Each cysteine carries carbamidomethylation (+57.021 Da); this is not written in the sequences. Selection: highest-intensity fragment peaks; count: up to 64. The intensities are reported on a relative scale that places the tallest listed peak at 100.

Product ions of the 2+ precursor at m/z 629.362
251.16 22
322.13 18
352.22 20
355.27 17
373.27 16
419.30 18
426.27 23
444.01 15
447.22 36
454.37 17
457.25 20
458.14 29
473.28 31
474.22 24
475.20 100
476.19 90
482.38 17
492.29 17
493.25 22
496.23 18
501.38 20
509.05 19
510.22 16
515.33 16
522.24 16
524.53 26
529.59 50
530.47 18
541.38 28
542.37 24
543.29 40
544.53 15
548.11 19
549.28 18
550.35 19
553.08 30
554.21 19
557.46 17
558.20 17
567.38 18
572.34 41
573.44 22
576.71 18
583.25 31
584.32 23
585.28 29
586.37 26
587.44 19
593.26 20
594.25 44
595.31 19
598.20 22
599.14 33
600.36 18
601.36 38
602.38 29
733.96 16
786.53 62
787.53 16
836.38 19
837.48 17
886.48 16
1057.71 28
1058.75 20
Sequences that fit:
* TVTAVDVVNALR (0.90)
Modifications: none | Molecular formula: C54H96N16O18 | Theoretical neutral mass: 1256.7089 Da | Matched intensity: 18% | Backbone bonds with an ion: 5 of 11 | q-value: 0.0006 | From protein: Histone H4 (TCDM_13771, V5BAE8) | Residues: 79-90 | Taxon: Trypanosoma cruzi | Measured neutral mass: 1256.709 Da
What each peak is: b4-H2O 355.27 | b4 373.27 | b5-H2O 454.37 | y4 473.28 | y10^2 529.59 | y5 572.34 | y7 786.53 | y7 iso1 787.53 | y10 1057.71 | y10 iso1 1058.75

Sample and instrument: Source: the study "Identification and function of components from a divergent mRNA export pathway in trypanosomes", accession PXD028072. Sample origin: Trypanosoma cruzi Dm28c. Sample conditions: strain: Dm28c; treatment: pull-down bait TceIF4AIII. Digestion was done with trypsin. Tandem mass spectra were obtained on LTQ Orbitrap XL ETD. Fragment masses are of low resolution, good to about 0.5 m/z.